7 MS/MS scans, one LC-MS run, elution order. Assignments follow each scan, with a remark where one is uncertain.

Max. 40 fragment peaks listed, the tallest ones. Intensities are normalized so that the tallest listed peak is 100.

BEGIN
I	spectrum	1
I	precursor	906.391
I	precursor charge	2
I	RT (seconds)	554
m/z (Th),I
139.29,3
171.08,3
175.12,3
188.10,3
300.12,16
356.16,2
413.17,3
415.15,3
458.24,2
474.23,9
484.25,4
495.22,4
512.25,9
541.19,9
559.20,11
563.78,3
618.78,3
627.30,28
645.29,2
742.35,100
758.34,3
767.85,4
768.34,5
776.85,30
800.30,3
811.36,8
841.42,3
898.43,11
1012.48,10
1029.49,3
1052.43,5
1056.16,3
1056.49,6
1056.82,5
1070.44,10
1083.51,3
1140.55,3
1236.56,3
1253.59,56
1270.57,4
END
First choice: DGSP[Oxidation]GEP[Oxidation]GANGVPGNP[Oxidation]GER
ID confidence: 0.70
Also possible: another sequence or form 0.30
Assignments: 171.08 = int. P[Oxidation]G | 175.12 = y1 | 300.12 = int. P[Oxidation]GE | 356.16 = int. P[Oxidation]GAN | 474.23 = y4 | 512.25 = int. P[Oxidation]GANGV | 541.19 = b6-H2O | 559.20 = b6 | 618.78 = y13-NH3^2 | 627.30 = y13^2 | 645.29 = y6 | 742.35 = y7 | 767.85 = y16-H2O^2 | 768.34 = y16-NH3^2 | 776.85 = y16^2 | 800.30 = b9 | 811.36 = y17-H2O^2 | 841.42 = y8 | 898.43 = y9 | 1012.48 = y10 | 1052.43 = b12-H2O | 1070.44 = b12 | 1083.51 = y11 | 1140.55 = y12 | 1236.56 = y13-NH3 | 1253.59 = y13

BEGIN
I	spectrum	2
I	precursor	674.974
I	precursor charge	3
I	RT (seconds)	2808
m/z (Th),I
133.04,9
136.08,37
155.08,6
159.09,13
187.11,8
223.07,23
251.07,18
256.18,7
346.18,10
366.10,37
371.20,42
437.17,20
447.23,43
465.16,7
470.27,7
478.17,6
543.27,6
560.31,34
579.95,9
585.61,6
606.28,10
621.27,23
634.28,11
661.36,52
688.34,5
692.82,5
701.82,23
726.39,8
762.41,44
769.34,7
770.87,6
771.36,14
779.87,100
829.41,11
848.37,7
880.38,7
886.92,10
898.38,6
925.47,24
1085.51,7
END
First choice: C[Trioxidation]VDVRPGYC[Carbamidomethyl]YTTLTNGR
ID confidence: 0.90
Modifications: trioxidation on C1 and carbamidomethylation on C9 | Theoretical neutral mass: 2021.8935 Da | Protein's organism: Rattus norvegicus
Assignments: 133.04 = imm. C(cam) | 136.08 = imm. Y | 155.08 = int. PG | 223.07 = a2 | 251.07 = b2 | 256.18 = int. VR | 346.18 = y3 | 366.10 = b3 | 371.20 = int. DVR | 437.17 = a4 | 447.23 = y4 | 465.16 = b4 | 470.27 = int. VDVR | 478.17 = int. PGYC[Carbamidomethyl] | 560.31 = y5 | 621.27 = b5 | 661.36 = y6 | 692.82 = y12-H2O^2 | 701.82 = y12^2 | 762.41 = y7 | 770.87 = y13-H2O^2 | 771.36 = y13-NH3^2 | 779.87 = y13^2 | 829.41 = y14^2 | 886.92 = y15^2 | 925.47 = y8 | 1085.51 = y9

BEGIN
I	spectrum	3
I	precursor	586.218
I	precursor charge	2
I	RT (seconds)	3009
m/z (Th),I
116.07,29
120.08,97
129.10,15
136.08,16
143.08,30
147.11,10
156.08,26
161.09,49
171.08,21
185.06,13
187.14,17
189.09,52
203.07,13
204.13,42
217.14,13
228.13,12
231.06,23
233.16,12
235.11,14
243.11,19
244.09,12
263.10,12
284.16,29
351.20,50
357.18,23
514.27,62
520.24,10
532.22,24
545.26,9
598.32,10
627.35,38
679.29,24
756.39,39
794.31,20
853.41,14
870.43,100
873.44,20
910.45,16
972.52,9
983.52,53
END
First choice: DDFDFGTMSH
ID confidence: 0.99
Modifications: none | Theoretical neutral mass: 1170.4288 Da | Protein's organism: Rattus norvegicus
Assignments: 120.08 = imm. F | 156.08 = y1 | 203.07 = a2 | 231.06 = b2 | 243.11 = y2 | 532.22 = y5 | 679.29 = y6 | 794.31 = y7

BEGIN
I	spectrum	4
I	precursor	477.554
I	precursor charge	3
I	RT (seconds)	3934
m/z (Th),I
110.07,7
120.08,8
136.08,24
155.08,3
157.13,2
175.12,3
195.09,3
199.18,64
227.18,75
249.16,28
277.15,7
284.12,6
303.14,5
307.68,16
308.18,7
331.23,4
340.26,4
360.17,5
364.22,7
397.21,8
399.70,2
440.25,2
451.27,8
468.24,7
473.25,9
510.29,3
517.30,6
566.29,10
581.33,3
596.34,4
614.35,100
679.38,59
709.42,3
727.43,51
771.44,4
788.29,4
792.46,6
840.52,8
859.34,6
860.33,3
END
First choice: FWHDSDAVLGHF
ID confidence: 0.90
Modifications: none | Theoretical neutral mass: 1429.6415 Da | Protein's organism: Rattus norvegicus
Assignments: 110.07 = imm. H | 120.08 = imm. F | 303.14 = y2 | 360.17 = y3 | 473.25 = y4 | 788.29 = b6 | 859.34 = b7

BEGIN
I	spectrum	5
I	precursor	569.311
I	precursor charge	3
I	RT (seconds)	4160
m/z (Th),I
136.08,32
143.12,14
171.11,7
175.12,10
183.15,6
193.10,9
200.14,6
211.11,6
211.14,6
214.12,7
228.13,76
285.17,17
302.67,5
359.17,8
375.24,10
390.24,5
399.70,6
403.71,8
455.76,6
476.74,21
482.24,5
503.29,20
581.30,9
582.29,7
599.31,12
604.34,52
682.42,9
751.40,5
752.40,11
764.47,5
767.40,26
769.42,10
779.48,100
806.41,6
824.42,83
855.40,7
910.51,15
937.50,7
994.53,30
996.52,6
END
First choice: VNNASLIGLGYTQSLR
ID confidence: 0.99
Modifications: none | Theoretical neutral mass: 1704.9159 Da | Protein's organism: Rattus norvegicus
Assignments: 136.08 = imm. Y | 143.12 = int. IG-CO | 171.11 = int. IG | 175.12 = y1 | 214.12 = b2 | 228.13 = int. GLG | 302.67 = y5^2 | 403.71 = y7-H2O^2 | 503.29 = y4 | 581.30 = b6-H2O | 582.29 = b6-NH3 | 599.31 = b6 | 604.34 = y5 | 751.40 = b8-H2O | 752.40 = b8-NH3 | 767.40 = y6 | 769.42 = b8 | 806.41 = y7-H2O | 824.42 = y7 | 994.53 = y9

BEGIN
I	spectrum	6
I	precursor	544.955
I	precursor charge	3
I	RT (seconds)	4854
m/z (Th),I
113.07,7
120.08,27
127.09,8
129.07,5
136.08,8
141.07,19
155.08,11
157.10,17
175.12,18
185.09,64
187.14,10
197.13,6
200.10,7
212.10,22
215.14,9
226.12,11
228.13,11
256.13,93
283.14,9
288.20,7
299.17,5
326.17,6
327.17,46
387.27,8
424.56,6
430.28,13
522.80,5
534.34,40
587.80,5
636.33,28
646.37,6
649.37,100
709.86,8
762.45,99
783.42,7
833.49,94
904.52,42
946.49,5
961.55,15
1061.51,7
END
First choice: LTFPLDYHLNRPF
ID confidence: 0.90
Modifications: none | Theoretical neutral mass: 1631.8460 Da | Protein's organism: Rattus norvegicus
Assignments: 120.08 = imm. F | 136.08 = imm. Y | 187.14 = a2 | 197.13 = b2-H2O | 215.14 = b2 | 424.56 = y10^3 | 587.80 = y9^2 | 636.33 = y10^2 | 646.37 = y5 | 709.86 = y11^2 | 783.42 = y6 | 946.49 = y7 | 1061.51 = y8

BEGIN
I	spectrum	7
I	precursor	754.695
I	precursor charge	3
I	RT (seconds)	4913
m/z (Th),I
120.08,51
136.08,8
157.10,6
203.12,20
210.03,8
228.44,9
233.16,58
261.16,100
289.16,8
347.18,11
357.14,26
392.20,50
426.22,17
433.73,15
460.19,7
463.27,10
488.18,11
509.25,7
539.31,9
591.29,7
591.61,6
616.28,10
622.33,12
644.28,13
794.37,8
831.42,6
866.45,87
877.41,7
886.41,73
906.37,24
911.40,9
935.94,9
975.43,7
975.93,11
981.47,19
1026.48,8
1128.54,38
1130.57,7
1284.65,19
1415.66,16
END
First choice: FIMVPSGN[Deamidated]MGVFDPTEIHNR
ID confidence: 0.95
Modifications: deamidation on N8 | Theoretical neutral mass: 2261.0609 Da
Assignments: 120.08 = imm. F | 157.10 = int. GV | 233.16 = a2 | 261.16 = b2 | 289.16 = y2 | 357.14 = int. PSGN[Deamidated] | 392.20 = b3 | 426.22 = y3 | 433.73 = y7^2 | 488.18 = int. PSGN[Deamidated]M | 539.31 = y4 | 794.37 = y14^2 | 866.45 = y7 | 877.41 = y16-H2O^2 | 886.41 = y16^2 | 935.94 = y17^2 | 981.47 = y8 | 1128.54 = y9 | 1284.65 = y11 | 1415.66 = y12

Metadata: Organism of origin: Rattus norvegicus. Sample conditions: material: decellularized polycaprolactone fiber reinforced biotube. Digestion of the proteins employed trypsin. For these measurements the instrument was Orbitrap Fusion and fragmentation was done by HCD.